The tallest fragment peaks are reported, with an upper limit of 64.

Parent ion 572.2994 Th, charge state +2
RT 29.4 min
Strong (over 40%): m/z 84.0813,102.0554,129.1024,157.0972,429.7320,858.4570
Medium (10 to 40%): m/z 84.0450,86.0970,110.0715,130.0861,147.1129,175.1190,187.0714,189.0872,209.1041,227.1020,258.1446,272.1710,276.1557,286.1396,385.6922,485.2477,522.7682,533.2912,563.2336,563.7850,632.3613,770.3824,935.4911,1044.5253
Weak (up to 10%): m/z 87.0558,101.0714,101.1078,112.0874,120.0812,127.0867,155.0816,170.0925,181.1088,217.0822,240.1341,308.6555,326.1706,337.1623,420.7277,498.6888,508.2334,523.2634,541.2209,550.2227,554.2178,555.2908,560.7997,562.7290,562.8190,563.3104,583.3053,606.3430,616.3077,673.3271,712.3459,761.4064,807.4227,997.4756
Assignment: VGEPEVKEEK (99%)
Modified residues: none; Molecular formula: C49H82N12O19; Error: +2.0 ppm; Intensity explained: 63%; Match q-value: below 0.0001; Source protein: Box C/D snoRNA protein 1 (ZNHIT6, Q9NWK9); Order not shown by the fragments: K7-E8
Peaks accounted for: 84.0450: Imm-E-H2O, 84.0813: Imm-K-NH3, 101.1078: Imm-K, 102.0554: Imm-E, 129.1024: a2+, 130.0861: y1-NH3+, 147.1129: y1+, 157.0972: b2+, 187.0714: internal-GE, 227.1020: internal-EP, 258.1446: a3+, 276.1557: y2+, 286.1396: b3+, 326.1706: internal-PEV, 420.7277: y7-H2O++, 429.7320: y7++, 485.2477: y8-H2O++, 522.7682: y9++, 533.2912: y4+, 563.7850: parent-NH3++, 583.3053: internal-PEVKE, 632.3613: y5+, 761.4064: y6+, 858.4570: y7+, 997.4756: b9+, 1044.5253: y9+

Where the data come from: Species listed for the study: Homo sapiens and Mus musculus. The digesting enzyme was trypsin. The data come from Q Exactive.